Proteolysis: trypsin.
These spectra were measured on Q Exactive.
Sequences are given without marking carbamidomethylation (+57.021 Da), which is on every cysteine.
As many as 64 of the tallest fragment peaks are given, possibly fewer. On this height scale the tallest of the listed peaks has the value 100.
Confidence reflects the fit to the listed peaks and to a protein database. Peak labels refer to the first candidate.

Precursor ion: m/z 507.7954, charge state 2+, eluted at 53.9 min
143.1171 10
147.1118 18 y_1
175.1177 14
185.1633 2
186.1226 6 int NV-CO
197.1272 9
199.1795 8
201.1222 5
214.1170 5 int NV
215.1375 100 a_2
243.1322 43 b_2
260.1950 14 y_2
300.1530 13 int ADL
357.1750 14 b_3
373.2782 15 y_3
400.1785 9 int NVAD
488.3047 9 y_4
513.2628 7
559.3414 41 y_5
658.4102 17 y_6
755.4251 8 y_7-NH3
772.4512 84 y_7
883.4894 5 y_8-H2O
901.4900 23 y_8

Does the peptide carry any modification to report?
None to report.

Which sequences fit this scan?
LENVADLLK [99%]